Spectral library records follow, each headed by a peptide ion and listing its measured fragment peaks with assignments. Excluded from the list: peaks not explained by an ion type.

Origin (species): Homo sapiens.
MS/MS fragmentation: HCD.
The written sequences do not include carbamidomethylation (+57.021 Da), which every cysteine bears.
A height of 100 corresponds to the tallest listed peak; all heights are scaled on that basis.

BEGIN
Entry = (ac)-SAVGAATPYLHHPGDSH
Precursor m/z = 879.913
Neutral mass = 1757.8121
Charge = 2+
Mass | Rel. Int. | Ion
1459.671 | 10 | y(14)
1331.618 | 25 | y(12)
1260.573 | 37 | y(11)
1247.607 | 21 | b(12)
1159.528 | 100 | y(10)
870.900 | 23 | precursor-H2O²⁺
649.264 | 10 | y(6)
648.322 | 21 | int(PYLHH)
630.791 | 7 | y(11)²⁺
600.292 | 12 | b(7)
580.266 | 11 | y(10)²⁺
512.211 | 52 | y(5)
499.252 | 39 | b(6)
428.214 | 71 | b(5)
357.177 | 79 | b(4)
301.152 | 8 | int(GAAT)
300.156 | 28 | b(3)
272.160 | 19 | a(3)
243.108 | 9 | y(2)
225.098 | 5 | y(2)-H2O
201.086 | 5 | b(2)
183.076 | 19 | b(2)-H2O
156.077 | 4 | y(1)
END
P(correct): 99%

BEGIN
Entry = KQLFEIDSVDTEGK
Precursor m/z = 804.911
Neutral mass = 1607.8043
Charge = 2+
Mass | Rel. Int. | Ion
1480.716 | 8 | y(13)
1352.661 | 51 | y(12)
1334.655 | 6 | y(12)-H2O
1239.578 | 49 | y(11)
1175.596 | 11 | b(10)
1092.509 | 36 | y(10)
1074.494 | 12 | y(10)-H2O
1060.576 | 8 | b(9)
963.466 | 51 | y(9)
961.498 | 6 | b(8)
874.467 | 12 | b(7)
850.382 | 41 | y(8)
796.403 | 8 | precursor-NH3²⁺
759.441 | 13 | b(6)
735.353 | 65 | y(7)
732.354 | 9 | y(13)-NH3²⁺
731.859 | 9 | b(13)²⁺
717.349 | 7 | y(7)-H2O
648.325 | 12 | y(6)
646.358 | 13 | b(5)
549.253 | 52 | y(5)
531.243 | 10 | y(5)-H2O
517.316 | 13 | b(4)
505.230 | 6 | int(FEID)
434.226 | 61 | y(4)
416.215 | 5 | y(4)-H2O
390.203 | 16 | int(LFE)
389.219 | 14 | int(QLF)
372.191 | 11 | int(LFE-H2O)
370.246 | 23 | b(3)
353.216 | 14 | b(3)-NH3
352.235 | 25 | b(3)-H2O
333.177 | 13 | y(3)
315.167 | 29 | y(3)-H2O
277.119 | 26 | int(FE)
261.160 | 10 | int(LF)
257.161 | 23 | b(2)
242.151 | 16 | int(QL)
240.135 | 38 | b(2)-NH3
239.151 | 42 | b(2)-H2O
233.165 | 9 | int(LF-CO)
214.155 | 15 | int(QL-CO)
204.135 | 66 | y(2)
187.108 | 7 | y(2)-NH3
186.124 | 15 | y(2)-H2O
147.113 | 12 | y(1)
130.087 | 11 | y(1)-NH3
129.103 | 100 | y(1)-H2O
120.081 | 28 | Imm-F
END
P(correct): 99%